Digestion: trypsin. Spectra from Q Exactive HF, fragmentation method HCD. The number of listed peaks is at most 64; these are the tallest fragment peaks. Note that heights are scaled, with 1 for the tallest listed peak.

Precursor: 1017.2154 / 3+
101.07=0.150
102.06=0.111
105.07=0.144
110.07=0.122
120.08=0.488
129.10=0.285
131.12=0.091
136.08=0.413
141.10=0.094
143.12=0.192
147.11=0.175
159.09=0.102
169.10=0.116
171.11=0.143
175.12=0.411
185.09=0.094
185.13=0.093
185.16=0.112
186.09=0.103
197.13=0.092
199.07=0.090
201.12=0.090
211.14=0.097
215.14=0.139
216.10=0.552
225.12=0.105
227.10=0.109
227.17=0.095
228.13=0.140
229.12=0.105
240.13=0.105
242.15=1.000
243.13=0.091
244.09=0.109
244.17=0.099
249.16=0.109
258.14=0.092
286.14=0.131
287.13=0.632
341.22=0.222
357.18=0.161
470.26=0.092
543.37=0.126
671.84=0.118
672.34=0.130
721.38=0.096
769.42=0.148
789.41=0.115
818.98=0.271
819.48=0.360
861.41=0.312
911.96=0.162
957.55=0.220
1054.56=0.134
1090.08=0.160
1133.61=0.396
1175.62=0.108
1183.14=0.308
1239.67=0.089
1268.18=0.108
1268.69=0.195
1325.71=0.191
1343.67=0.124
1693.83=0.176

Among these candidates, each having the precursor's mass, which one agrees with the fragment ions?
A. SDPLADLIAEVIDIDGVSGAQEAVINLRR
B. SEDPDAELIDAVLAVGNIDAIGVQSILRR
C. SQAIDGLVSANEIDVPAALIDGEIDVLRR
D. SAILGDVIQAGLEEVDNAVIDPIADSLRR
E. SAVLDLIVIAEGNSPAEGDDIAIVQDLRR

Result: C, SQAIDGLVSANEIDVPAALIDGEIDVLRR.

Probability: 90%
Peak identities:
101.07 → imm(Q)
102.06 → imm(E)
175.12 → y(1)
199.07 → b(2)-NH3
216.10 → b(2)
240.13 → int PAA
258.14 → int VSA
286.14 → int IDG
287.13 → b(3)
357.18 → int NEI
543.37 → y(4)
769.42 → y(14)++
818.98 → y(15)++
819.48 → y(15)++ isotope
957.55 → y(8)
1054.56 → y(19)++
1090.08 → y(20)++
1133.61 → y(21)++
1183.14 → y(22)++
1239.67 → y(23)++
1268.18 → y(24)++
1325.71 → y(25)++